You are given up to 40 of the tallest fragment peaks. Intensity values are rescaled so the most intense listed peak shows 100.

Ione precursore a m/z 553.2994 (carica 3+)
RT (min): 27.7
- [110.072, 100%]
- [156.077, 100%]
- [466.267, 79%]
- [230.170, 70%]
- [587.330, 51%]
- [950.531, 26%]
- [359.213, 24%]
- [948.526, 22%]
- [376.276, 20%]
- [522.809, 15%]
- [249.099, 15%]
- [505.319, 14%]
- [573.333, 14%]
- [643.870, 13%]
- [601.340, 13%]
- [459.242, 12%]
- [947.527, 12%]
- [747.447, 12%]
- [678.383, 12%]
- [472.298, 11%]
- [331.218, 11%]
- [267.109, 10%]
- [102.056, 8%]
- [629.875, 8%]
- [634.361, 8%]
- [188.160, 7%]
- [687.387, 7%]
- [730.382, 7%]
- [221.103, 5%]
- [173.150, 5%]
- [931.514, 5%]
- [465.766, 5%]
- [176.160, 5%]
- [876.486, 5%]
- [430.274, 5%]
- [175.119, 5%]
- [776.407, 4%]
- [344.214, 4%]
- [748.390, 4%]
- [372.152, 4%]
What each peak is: y1 +H (156.08), y3 +SE (372.15), b1 +[TMT6plex]-N (344.21), b2 +D (459.24), b4²⁺ +K[TMT6plex]D (466.27), b5²⁺ +I (522.81), b6²⁺ +E (587.33), b7²⁺ +L (643.87), b8²⁺ +S (687.39), y2-H2O (267.11), b8-H2O²⁺ (678.38), imm. E (102.06), imm. H (110.07), cleaved tag (230.17)
Sequence: [TMT6plex]-NDK[TMT6plex]DIELSEH (99%)
PTMs: a TMT 6/10/11-plex tag on the N-terminus and a TMT 6/10/11-plex tag on K3; Calculated mass: 1656.8725 Da; Share of listed intensity explained: 64%; Backbone bonds with an ion: 8 of 9; Taxon: Mus musculus; Termini: one end was not made by the enzyme; Residues whose order the peaks leave open: K3-D4

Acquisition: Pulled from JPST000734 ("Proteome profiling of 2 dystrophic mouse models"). Source organism: Mus musculus. Recorded for this sample: strain: C57BL/6 background; material: tibialis anterior muscle; health: mixed: healthy and Duchenne muscular dystrophy models; time: 80 weeks of age; multiplexed genotypes: wild type, mdx, mdx52 (3 mice each); fraction: IEF fraction 34. Enzyme used for proteolysis: trypsin. These are HCD spectra acquired on Q Exactive.